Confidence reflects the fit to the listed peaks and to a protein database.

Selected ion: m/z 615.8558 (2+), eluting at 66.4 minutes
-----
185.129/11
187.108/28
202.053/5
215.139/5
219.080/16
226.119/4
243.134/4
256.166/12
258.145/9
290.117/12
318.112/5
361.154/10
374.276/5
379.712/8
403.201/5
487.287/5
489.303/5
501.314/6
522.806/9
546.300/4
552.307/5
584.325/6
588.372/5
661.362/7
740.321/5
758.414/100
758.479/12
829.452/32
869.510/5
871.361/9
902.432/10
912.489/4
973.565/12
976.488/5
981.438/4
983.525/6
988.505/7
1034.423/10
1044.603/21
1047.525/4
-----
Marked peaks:
* 374.276 = y3
* 489.303 = y4
* 588.372 = y5
* 758.479 = y7
* 973.565 = y9
* 487.287 = y9++
* 1044.603 = y10
* 522.806 = y10++
* 187.108 = b2
* 258.145 = b3
* 869.510 = y8-NH3
Peptide: SVASQGLVDKVK
Confidence: high, 99%
Chemical formula: C53H95N15O18
Calculated monoisotopic mass: 1229.6980 Da
Backbone bonds with an ion: 6 of 11
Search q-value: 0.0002
Protein: Bacteriochlorophyll c synthase (bchK, Q8KB06)
Position in protein: 29-40
Species: Chlorobaculum tepidum
Measured neutral mass: 1229.697 Da
Cleavage: one end was not made by the enzyme

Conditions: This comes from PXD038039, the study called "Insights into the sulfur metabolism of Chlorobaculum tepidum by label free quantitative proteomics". Organism(s): Chlorobaculum tepidum TLS. Sample conditions: material: whole cell lysate; time: 40 hours post incubation. The proteins had been digested by trypsin. The method of fragmentation was HCD.